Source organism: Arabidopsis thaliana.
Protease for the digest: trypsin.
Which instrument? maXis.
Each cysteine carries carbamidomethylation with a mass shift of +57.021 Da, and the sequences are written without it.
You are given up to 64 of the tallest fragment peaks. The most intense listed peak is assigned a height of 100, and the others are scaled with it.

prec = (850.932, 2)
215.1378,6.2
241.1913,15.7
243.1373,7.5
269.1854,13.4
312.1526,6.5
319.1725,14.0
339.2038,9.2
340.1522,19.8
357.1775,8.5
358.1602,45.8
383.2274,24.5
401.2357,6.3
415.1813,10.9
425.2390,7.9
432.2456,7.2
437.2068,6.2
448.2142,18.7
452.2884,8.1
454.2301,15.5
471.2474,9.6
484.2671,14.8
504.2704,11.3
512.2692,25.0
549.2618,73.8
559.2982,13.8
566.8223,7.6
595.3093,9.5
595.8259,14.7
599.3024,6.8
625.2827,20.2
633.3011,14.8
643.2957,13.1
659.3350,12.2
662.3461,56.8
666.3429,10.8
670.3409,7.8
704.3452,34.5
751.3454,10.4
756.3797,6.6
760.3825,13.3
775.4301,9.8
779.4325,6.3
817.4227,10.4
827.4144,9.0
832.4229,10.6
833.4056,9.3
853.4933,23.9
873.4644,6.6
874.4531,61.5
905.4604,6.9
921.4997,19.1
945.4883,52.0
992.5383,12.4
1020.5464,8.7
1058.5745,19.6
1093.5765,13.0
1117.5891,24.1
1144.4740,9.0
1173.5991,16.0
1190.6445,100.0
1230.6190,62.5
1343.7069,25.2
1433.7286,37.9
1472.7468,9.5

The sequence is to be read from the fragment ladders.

Precursor neutral mass is 1699.849 Da (m/z 850.932, charge state 2+).

Here is the y series, read from the C-terminus and starting from water plus a proton (19.018):
y(n) 504.2704: +485.2526 = an open gap
y(n) 633.3011: +129.0307 = E
y(n) 704.3452: +71.0441 = A
y(n) 817.4227: +113.0775 = L/I
y(n) 874.4531: +57.0304 = G
y(n) 945.4883: +71.0352 = A
y(n) 1058.5745: +113.0862 = L/I
y(n) 1173.5991: +115.0246 = D
y(n) 1230.6190: +57.0199 = G
y(n) 1343.7069: +113.0879 = L/I
y(n) 1472.7468: +129.0399 = E
Gap between the last y ion and the whole peptide (MH+): 228.11 = possibly D + L/I, or E + V, or M + P

The b ions, taken from the N-terminus, build up from a proton (1.007):
b(n) 358.1602: +357.1529 = an open gap
b(n) 471.2474: +113.0872 = L/I
b(n) 643.2957: +172.0483 = possibly D + G
b(n) 756.3797: +113.0840 = L/I
b(n) 827.4144: +71.0347 = A

So far the sequence reads (228.11 Da)ELGDLAGLAE(485.2526 Da), with masses in place of the unread parts. Any L could be I.

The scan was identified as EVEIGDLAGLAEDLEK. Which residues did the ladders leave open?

- EV: calculated 228.111, observed 228.11
- DLEK: calculated 485.249, observed 485.2526
Calculated mass 1699.852 Da; observed 1699.849 Da.

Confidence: 99%
Identified fragments: b3-H2O (340.15) | int GDLA (357.18) | b3 (358.16) | int EIGD (415.18) | b4 (471.25) | y4 (504.27) | b6-H2O (625.28) | y5 (633.30) | b6 (643.30) | y6 (704.35) | b7 (756.38) | y7 (817.42) | b8 (827.41) | y8 (874.45) | y9 (945.49) | y10 (1058.57) | y11 (1173.60) | y12 (1230.62) | y13 (1343.71) | y14 (1472.75)